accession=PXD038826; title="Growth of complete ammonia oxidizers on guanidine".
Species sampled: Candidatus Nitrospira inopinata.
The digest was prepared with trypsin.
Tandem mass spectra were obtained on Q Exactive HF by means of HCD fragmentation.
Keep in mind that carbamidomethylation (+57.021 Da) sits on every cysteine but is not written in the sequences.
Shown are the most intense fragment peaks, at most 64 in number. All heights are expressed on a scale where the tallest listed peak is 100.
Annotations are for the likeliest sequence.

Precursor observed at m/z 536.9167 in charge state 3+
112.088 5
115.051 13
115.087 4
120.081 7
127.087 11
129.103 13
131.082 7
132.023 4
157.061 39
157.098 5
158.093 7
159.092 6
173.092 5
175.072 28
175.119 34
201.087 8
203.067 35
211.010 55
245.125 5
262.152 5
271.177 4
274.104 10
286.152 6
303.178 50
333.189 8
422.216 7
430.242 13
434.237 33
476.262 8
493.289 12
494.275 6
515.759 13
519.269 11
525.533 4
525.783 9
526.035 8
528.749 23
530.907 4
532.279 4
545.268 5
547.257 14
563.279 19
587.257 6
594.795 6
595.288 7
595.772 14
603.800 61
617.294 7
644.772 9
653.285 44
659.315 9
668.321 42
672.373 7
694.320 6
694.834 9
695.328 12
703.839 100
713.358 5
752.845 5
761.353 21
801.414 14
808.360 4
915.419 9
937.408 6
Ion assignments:
- R-NH3 immonium, 112.09
- y1-NH3, 158.09
- int. TA, 173.09
- a2, 175.07
- y1, 175.12
- int. AE, 201.09
- b2, 203.07
- y2-NH3, 245.13
- y2, 262.15
- b3, 274.10
- int. RE, 286.15
- y3, 333.19
- y4, 434.24
- p-H2O+++, 530.91
- y5-H2O, 545.27
- y9++, 547.26
- y5, 563.28
- y10-H2O++, 594.80
- y10-NH3++, 595.29
- y10++, 603.80
- y11-H2O++, 659.32
- y11++, 668.32
- y6, 694.32
- y12-H2O++, 694.83
- y12-NH3++, 695.33
- y12++, 703.84
- y13-NH3++, 752.85
- y13++, 761.35
- y7, 808.36
- b8, 915.42
- y8, 937.41
Proposed peptides:
#1 SDAELRENMETASR [confident]
Modified residues: none
Error: +4.5 ppm
Bonds covered: 13 of 13
Taxon: Candidatus Nitrospira
Measured neutral mass: 1607.728 Da